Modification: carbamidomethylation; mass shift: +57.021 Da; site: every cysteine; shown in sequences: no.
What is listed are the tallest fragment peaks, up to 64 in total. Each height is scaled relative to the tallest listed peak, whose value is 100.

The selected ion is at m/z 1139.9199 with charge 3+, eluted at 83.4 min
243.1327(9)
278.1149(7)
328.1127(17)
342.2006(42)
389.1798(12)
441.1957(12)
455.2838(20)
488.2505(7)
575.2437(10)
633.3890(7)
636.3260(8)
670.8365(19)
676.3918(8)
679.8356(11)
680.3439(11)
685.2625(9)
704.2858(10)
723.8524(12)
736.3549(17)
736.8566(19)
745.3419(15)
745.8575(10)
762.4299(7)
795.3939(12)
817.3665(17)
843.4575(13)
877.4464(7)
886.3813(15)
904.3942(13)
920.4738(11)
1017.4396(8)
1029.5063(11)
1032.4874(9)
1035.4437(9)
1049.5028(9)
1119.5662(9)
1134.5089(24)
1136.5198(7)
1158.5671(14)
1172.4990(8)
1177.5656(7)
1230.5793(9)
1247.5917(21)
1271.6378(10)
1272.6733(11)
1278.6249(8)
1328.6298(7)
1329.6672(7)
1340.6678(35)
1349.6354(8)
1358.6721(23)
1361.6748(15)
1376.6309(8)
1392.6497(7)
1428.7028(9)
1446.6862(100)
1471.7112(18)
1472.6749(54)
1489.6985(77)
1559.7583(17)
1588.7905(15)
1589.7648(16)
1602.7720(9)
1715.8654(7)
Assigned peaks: no assignments
Sequence: no peptide assigned
Precursor neutral mass: 3416.738 Da

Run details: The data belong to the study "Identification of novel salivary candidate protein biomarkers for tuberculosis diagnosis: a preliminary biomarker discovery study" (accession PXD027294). The sample comes from Homo sapiens. Saliva from people presenting with symptoms suggestive of tuberculosis was profiled by label-free shotgun proteomics to find candidate diagnostic protein biomarkers. Eleven confirmed TB cases were age-matched with eleven patients with other respiratory diseases, and pooled TB and non-TB samples were also run. Experimental condition: material: saliva. Digested with trypsin. Instrument: Q Exactive; fragmentation: HCD.